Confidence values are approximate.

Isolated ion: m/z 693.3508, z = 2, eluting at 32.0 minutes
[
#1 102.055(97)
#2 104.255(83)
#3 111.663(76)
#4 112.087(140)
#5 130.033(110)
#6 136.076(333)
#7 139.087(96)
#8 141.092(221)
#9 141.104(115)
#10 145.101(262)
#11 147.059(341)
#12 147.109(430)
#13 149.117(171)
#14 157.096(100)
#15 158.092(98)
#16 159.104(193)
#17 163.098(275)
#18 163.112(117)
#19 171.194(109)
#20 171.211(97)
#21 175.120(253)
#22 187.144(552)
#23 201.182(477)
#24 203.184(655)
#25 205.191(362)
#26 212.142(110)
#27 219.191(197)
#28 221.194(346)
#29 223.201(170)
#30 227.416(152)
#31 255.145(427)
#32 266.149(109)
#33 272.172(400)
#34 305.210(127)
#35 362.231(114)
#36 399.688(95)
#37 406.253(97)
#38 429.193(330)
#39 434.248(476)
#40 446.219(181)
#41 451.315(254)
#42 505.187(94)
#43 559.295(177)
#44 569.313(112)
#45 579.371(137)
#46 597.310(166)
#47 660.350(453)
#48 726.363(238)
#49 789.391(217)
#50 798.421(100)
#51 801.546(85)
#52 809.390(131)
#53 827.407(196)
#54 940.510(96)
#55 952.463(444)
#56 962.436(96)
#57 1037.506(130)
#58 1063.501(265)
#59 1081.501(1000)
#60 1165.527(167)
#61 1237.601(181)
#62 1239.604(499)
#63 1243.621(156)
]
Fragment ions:
* 102.055 = Imm-E
* 112.087 = Imm-R-NH3
* 136.076 = Imm-Y
* 158.092 = y1-NH3
* 175.120 = y1
* 255.145 = y2-NH3
* 272.172 = y2
* 305.210 = cleaved tag
* 406.253 = a1
* 429.193 = y3-NH3
* 434.248 = b1
* 446.219 = y3
* 559.295 = y4
* 569.313 = a2
* 597.310 = b2
* 660.350 = y5
* 726.363 = b3
* 789.391 = y6
* 809.390 = b4-H2O
* 827.407 = b4
* 940.510 = b5
* 952.463 = y7
Sequence: [iTRAQ8plex]-EYETLC[Propionamide]PR
Est. probability: 90%
Other possibilities: n/a
Mods: an iTRAQ 8-plex tag on the N-terminus and propionamide on C6 | Monoisotopic mass: 1384.6964 Da | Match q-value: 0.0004 | Precursor neutral mass: 1384.687 Da | Residues the ladder does not order: none

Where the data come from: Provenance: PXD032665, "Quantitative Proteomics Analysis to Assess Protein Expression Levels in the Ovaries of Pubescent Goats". The origin of the sample is Capra hircus. The protease here was trypsin. MS instrument: Q Exactive HF.